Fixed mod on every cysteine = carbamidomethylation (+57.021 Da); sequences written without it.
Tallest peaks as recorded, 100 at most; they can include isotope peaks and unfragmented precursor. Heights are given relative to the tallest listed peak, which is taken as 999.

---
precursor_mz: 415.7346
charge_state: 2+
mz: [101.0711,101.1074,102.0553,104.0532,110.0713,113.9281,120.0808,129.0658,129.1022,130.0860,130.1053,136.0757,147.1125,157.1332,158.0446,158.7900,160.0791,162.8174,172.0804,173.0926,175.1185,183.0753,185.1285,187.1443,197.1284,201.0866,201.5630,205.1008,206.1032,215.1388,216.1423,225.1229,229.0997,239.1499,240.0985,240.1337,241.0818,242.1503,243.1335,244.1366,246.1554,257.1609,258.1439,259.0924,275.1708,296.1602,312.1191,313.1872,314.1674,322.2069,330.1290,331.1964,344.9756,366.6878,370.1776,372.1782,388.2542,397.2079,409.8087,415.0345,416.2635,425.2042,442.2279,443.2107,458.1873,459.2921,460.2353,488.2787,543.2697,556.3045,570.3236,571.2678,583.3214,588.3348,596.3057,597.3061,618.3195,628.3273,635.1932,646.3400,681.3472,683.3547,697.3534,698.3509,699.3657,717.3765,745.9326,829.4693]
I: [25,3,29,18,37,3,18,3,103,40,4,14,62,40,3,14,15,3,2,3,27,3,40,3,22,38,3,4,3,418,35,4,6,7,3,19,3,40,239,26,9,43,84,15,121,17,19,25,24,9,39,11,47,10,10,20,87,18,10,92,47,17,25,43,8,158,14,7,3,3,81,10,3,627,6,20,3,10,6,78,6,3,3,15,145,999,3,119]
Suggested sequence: IEEALQK, probability 65%; or LEEALQK, probability 35%
Explained peaks (first sequence): 101.0711 imm(Q), 101.1074 imm(K), 102.0553 imm(E), 129.1022 y1-H2O, 130.0860 y1-NH3, 130.1053 y1-H2O iso1, 147.1125 y1, 157.1332 internal AL-CO, 173.0926 internal EA-CO, 183.0753 internal EA-H2O, 185.1285 internal AL, 201.0866 internal EA, 215.1388 a2, 216.1423 a2 iso1, 225.1229 b2-H2O, 241.0818 internal EE-H2O, 242.1503 internal LQ, 243.1335 b2, 244.1366 b2 iso1, 257.1609 y2-H2O, 258.1439 y2-NH3, 259.0924 internal EE, 275.1708 y2, 312.1191 internal EEA-H2O, 313.1872 internal ALQ, 330.1290 internal EEA, 372.1782 b3, 388.2542 y3, 425.2042 b4-H2O, 442.2279 internal EALQ, 443.2107 b4, 459.2921 y4, 570.3236 y5-H2O, 588.3348 y5, 699.3657 y6-H2O, 717.3765 y6

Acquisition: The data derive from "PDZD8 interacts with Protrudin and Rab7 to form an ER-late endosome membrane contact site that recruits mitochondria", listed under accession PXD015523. Sample origin: Homo sapiens. Sample conditions: strain: HCT116; material: cells; treatment: DSP crosslinking; extract: immunoprecipitation, on-bead tryptic digest. The proteins underwent trypsin digestion. The experiment used Q Exactive Plus as its mass spectrometer. The peak lists were processed by MaxQuant, which moves fragments of known charge to their 1+ m/z.